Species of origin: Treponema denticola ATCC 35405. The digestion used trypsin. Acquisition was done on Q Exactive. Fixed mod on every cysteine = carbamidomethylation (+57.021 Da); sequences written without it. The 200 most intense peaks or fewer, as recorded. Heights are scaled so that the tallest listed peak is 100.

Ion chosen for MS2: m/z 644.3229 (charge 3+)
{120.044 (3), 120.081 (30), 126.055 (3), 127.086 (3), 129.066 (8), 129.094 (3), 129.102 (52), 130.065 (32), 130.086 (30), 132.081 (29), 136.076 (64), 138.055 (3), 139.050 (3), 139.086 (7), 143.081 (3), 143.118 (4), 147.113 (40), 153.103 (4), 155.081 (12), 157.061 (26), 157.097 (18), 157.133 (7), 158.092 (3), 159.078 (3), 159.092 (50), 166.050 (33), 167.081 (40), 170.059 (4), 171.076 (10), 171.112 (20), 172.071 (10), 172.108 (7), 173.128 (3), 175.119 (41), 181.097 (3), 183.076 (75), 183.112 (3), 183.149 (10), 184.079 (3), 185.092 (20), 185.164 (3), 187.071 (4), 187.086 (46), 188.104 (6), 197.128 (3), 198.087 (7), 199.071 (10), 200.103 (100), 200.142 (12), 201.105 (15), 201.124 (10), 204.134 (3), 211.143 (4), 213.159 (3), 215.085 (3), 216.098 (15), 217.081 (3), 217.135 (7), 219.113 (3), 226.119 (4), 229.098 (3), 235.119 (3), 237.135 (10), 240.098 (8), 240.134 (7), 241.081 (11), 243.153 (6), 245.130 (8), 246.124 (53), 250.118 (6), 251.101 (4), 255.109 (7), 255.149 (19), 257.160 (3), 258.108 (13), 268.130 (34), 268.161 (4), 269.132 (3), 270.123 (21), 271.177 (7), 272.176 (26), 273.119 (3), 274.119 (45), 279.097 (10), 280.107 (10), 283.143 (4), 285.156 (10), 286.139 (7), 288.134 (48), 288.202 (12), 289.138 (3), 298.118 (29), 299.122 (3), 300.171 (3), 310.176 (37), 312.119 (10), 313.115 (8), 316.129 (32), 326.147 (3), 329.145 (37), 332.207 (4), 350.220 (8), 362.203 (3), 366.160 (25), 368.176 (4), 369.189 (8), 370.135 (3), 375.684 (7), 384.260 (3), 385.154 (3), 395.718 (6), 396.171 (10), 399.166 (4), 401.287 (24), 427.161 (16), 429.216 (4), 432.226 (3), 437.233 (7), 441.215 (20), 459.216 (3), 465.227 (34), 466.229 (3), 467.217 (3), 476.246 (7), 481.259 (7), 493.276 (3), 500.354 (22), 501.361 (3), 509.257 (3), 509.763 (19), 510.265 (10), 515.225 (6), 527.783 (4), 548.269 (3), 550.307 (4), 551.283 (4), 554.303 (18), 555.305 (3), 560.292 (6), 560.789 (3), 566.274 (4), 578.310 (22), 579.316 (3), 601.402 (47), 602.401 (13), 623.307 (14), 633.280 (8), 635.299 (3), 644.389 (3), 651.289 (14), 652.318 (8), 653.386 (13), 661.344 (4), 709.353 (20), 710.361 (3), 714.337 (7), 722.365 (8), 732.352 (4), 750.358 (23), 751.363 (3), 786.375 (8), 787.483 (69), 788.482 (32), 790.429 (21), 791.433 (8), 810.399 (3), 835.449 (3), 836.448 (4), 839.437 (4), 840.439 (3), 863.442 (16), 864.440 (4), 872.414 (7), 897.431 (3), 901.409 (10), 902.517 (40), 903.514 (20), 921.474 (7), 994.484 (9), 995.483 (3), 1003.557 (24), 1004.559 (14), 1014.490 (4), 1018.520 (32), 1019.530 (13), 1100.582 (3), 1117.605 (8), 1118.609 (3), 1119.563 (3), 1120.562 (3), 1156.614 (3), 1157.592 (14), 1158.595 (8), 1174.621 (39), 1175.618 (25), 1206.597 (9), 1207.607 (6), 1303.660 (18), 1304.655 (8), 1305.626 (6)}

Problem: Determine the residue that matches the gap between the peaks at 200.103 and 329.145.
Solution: Observed 129.042, residue mass 129.043, matched to glutamate (E).

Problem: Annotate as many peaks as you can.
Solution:
mz,ion
129.102,y1-H2O
130.086,y1-NH3
136.076,immonium Y
147.113,y1
159.092,immonium W
172.108,a2
183.076,b2-NH3
184.079,b2-NH3 isotope
200.103,b2
201.105,b2 isotope
268.130,internal PST-H2O
269.132,internal PST-H2O isotope
286.139,internal PST
310.176,y2
312.119,b3-NH3
329.145,b3
350.220,internal HVI
366.160,internal PMH
368.176,internal MHV
395.718,y6++
429.216,internal EWL
441.215,y3
465.227,internal PMHV
466.229,internal PMHV isotope
481.259,internal MHVI
509.763,y8++
510.265,y8++ isotope
515.225,b4
551.283,y9-H2O++
554.303,y4
555.305,y4 isotope
560.292,y9++
560.789,y9++ isotope
578.310,internal PMHVI
579.316,internal PMHVI isotope
651.289,internal PSTPMH
709.353,internal PMHVIM
710.361,internal PMHVIM isotope
790.429,y6
791.433,y6 isotope
921.474,y7
1018.520,y8
1019.530,y8 isotope
1119.563,y9
1120.562,y9 isotope
1206.597,y10
1207.607,y10 isotope
1303.660,y11
1304.655,y11 isotope

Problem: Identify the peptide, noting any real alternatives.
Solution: AQEWLPSTPMHVIMYK [0.99]

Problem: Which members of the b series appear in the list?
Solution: b2, b3 and b4.

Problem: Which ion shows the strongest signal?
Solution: m/z 200.103 is due to b2, that is, the first 2 residues (AQ), charge 1+.

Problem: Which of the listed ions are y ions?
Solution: y1, y2, y3, y4, y6, y7, y8, y9, y10 and y11.